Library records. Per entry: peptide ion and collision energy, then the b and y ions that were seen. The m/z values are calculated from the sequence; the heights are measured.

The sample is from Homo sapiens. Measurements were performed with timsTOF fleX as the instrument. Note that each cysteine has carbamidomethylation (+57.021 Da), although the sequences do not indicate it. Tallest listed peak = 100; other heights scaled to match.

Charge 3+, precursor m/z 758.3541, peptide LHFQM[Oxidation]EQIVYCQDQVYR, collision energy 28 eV
[338.182, 100] y2
[401.681, 91] b6^2
[404.701, 65] y6^2
[437.251, 10] y3
[465.711, 44] b7^2
[484.716, 83] y7^2
[522.253, 72] b8^2
[526.277, 52] b4
[565.309, 61] y4
[566.248, 91] y8^2
[571.787, 22] b9^2
[615.782, 78] y9^2
[653.318, 57] b10^2
[680.336, 64] y5
[733.334, 77] b11^2
[797.363, 48] b12^2
[802.355, 56] b6
[808.395, 63] y6
[930.414, 57] b7
[968.425, 54] y7
[968.440, 22] b15^2
[1043.498, 86] b8
[1131.489, 92] y8
[1142.566, 23] b9
[1230.557, 22] y9
[1343.641, 44] y10

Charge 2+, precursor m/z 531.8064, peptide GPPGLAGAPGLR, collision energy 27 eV
[309.156, 65] b4
[442.277, 55] y4
[513.314, 66] y5
[570.336, 94] y6
[621.336, 54] b8
[641.373, 60] y7
[811.478, 56] y9
[908.531, 100] y10

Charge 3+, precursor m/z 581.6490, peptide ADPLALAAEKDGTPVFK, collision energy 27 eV
[468.245, 32] b5
[546.290, 29] y10^2
[581.329, 42] b6
[581.809, 68] y11^2
[638.351, 87] y12^2
[648.372, 27] y6
[673.869, 58] y13^2
[730.411, 62] y14^2
[763.398, 66] y7
[778.938, 100] y15^2
[1020.536, 58] y9
[1091.573, 14] y10
[1162.610, 43] y11

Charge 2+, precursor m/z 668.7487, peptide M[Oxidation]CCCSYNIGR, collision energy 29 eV
[232.140, 21] y2
[308.073, 52] b2
[345.224, 100] y3
[459.267, 40] y4
[468.104, 66] b3
[622.331, 92] y5
[628.135, 53] b4
[709.363, 46] y6
[715.167, 11] b5
[869.393, 45] y7
[992.273, 24] b7
[1029.424, 11] y8
[1105.357, 56] b8
[1162.378, 55] b9
[1189.455, 14] y9

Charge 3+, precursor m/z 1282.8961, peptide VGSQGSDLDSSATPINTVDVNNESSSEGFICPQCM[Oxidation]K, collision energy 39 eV
[454.179, 75] y3
[582.237, 99] y4
[679.290, 100] y5
[773.820, 49] y13^2
[839.321, 59] y6
[859.379, 62] b9
[952.385, 79] y16^2
[952.405, 25] y7
[1059.432, 96] y18^2
[1104.480, 48] b12
[1156.495, 56] y9
[1159.490, 67] y20^2
[1205.528, 37] b13
[1216.512, 40] y21^2
[1321.580, 78] y23^2
[1372.104, 72] y24^2
[1407.623, 12] y25^2
[1529.708, 35] b16

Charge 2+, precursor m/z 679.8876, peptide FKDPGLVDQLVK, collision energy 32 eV
[359.265, 54] y3
[391.198, 100] b3
[701.419, 54] y6
[968.578, 94] y9
[1083.604, 96] y10

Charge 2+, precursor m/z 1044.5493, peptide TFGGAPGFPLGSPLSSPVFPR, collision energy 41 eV
[419.240, 67] y3
[434.203, 91] b5
[588.278, 77] b7
[615.361, 100] y5
[735.346, 13] b8
[999.562, 66] y9
[1089.536, 17] b12
[1143.616, 39] y11
[1256.700, 33] y12
[1353.753, 63] y13
[1473.737, 90] b16
[1654.895, 97] y16

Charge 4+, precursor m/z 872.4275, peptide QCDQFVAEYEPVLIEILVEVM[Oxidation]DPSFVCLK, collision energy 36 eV
[420.228, 14] y3
[483.242, 20] y8^2
[532.182, 43] b4
[556.759, 80] y9^2
[606.294, 43] y10^2
[666.364, 63] y5
[670.815, 90] y11^2
[679.250, 49] b5
[720.349, 69] y12^2
[753.396, 48] y6
[776.891, 100] y13^2
[778.319, 49] b6
[849.356, 33] b7
[850.449, 22] y7
[954.496, 9] y16^2
[965.476, 38] y8
[978.399, 68] b8
[1060.573, 53] y18^2
[1109.099, 89] y19^2
[1112.511, 9] y9
[1141.462, 33] b9
[1211.580, 41] y10
[1270.505, 50] b10
[1340.622, 10] y11

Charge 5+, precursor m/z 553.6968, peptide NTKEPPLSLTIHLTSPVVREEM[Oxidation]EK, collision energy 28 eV
[334.174, 42] b6^2
[423.191, 31] y3
[473.235, 58] b4
[541.298, 44] b10^2
[566.787, 58] y9^2
[570.288, 100] b5
[610.303, 93] y10^2
[660.827, 55] y11^2
[667.341, 36] b6
[717.369, 59] y12^2
[785.898, 72] y13^2
[842.440, 36] y14^2
[892.964, 25] y15^2
[949.506, 48] y16^2
[993.022, 53] y17^2
[1132.567, 8] y9